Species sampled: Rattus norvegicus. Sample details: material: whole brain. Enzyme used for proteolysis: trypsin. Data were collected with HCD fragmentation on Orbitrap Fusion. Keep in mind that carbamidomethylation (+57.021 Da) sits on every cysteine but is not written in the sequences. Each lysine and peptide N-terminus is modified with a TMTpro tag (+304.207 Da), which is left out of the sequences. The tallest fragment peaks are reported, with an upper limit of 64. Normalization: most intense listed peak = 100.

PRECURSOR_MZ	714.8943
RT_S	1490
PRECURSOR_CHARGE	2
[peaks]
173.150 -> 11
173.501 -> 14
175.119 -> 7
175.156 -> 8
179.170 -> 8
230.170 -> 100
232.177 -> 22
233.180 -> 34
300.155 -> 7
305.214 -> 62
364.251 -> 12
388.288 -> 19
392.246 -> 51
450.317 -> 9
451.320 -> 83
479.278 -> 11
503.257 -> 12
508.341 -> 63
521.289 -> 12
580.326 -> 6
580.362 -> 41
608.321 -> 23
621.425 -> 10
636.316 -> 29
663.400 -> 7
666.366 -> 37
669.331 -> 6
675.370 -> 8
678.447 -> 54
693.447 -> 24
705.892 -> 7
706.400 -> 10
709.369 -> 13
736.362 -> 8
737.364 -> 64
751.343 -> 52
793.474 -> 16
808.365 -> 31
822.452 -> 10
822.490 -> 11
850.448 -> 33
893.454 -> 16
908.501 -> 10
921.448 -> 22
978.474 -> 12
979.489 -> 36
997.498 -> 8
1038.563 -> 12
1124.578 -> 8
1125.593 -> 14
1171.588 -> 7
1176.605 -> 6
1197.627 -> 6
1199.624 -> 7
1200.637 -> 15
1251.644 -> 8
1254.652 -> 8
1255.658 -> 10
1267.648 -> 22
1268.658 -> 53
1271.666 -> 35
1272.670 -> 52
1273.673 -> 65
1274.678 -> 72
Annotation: 451.32 y(1) +K | 508.34 y(2) +G | 621.43 y(3) +I | 678.45 y(4) +G | 793.47 y(5) +D | 908.50 y(6) +D | 392.25 b(1) +S | 521.29 b(2) +E | 636.32 b(3) +D | 751.34 b(4) +D | 808.37 b(5) +G | 921.45 b(6) +I | 978.47 b(7) +G | 364.25 a(1) | 608.32 a(3) | 893.45 a(6) | 705.89 prec-H2O++ | 305.21 whole tag | 706.40 prec-H2O++ isotope
Likeliest peptide: SEDDGIGK
Probability: 0.99
Chemical formula: C48[13C]14H103N11[15N]4O22 | Precursor mass error: -0.9 ppm | Matched intensity: 37% | Backbone bonds with an ion: 7 of 7 | From protein: E2 ubiquitin-conjugating enzyme (Ube2q1, F7FI50) | Location: 217-224 | Taxon: Rattus norvegicus | Precursor neutral mass: 1427.774 Da